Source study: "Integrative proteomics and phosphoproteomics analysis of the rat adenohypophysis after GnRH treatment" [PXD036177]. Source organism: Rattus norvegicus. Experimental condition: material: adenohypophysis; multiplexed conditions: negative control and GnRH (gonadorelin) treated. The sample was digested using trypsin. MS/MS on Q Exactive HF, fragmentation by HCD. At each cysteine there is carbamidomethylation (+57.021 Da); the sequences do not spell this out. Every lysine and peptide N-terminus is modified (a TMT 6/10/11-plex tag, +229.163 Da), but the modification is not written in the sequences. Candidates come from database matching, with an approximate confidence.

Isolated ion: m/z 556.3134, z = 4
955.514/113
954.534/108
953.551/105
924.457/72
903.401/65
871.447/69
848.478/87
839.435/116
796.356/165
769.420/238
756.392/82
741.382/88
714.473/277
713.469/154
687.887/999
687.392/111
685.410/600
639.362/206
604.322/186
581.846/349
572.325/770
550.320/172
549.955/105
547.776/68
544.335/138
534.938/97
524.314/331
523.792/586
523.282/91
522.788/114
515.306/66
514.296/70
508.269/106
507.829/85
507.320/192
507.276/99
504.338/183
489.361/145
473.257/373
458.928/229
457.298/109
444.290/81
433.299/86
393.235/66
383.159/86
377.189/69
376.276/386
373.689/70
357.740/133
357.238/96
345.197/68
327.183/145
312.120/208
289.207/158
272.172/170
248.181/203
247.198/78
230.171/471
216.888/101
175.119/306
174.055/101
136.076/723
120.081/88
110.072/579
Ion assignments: immonium Y at 136.076, cleaved tag at 230.171, b1 at 345.197, y1 at 376.276, y8+++ at 458.928, b2 at 473.257, y2 at 504.338, a3 at 544.335, b3 at 572.325, y6++ at 581.846, y7++ at 639.362, b4 at 685.410, y8++ at 687.887, y9++ at 769.420, b5 at 848.478
Peptide: DQVIYPDGKEDQK 99%
PTMs: only the fixed ones
Elemental formula: C90[13C]12H163N20[15N]3O31
Theoretical neutral mass: 2221.2199 Da
Explained intensity: 46%
Cleavages seen: 9 of 12
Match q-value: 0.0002
Order not shown by the fragments: G8-D11